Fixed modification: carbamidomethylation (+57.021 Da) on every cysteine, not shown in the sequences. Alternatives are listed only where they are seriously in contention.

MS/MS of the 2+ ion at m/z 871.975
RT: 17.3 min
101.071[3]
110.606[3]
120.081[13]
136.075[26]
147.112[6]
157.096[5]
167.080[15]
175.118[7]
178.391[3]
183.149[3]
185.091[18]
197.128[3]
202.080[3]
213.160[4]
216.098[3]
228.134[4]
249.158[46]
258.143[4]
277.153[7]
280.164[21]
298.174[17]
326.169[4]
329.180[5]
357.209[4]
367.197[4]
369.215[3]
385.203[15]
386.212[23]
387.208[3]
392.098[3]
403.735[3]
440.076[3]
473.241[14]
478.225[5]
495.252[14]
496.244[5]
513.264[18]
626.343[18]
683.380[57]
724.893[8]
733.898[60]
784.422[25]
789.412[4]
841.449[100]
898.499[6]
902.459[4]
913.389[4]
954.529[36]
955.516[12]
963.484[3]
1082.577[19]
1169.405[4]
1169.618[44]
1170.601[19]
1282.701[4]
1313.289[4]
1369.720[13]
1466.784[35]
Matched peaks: 841.449 is y_8 | 733.898 is y_14++ | 683.380 is y_6 | 249.158 is a_2 | 1169.618 is y_11 | 954.529 is y_9 | 1466.784 is y_14 | 136.075 is Imm-Y | 784.422 is y_7 | 386.212 is y_3 | 280.164 is int. IPS-H2O | 1082.577 is y_10 | 185.091 is int. PS | 626.343 is int. PSLSQI | 513.264 is int. PSLSQ | 298.174 is int. IPS | 385.203 is int. PSLS | 167.080 is int. PS-H2O | 473.241 is y_4 | 1369.720 is y_13 | 724.893 is y_14-H2O++ | 277.153 is b_2 | 175.118 is y_1 | 157.096 is int. PS-CO | 329.180 is int. LSQ | 789.412 is b_7 | 1282.701 is y_12 | 101.071 is Imm-Q | 216.098 is int. SQ
Leading candidate: YIPSLSQIGTPLSPNR
ID confidence: 99%
Theoretical neutral mass: 1741.9363 Da | Matched intensity: 82% | Bond coverage: 12 of 15 | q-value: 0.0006 | Organism: Dictyostelium discoideum | Order not fixed by the main ion series: Y1-I2, P11-L12, P14-N15

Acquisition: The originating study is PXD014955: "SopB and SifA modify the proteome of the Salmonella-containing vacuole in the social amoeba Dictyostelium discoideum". The study covers Dictyostelium discoideum and Salmonella enterica subsp. enterica serovar Typhimurium str. 14028S. Sample details: fraction: gel slice 4. Proteolysis: trypsin. Instrument = Q Exactive; fragmentation = HCD.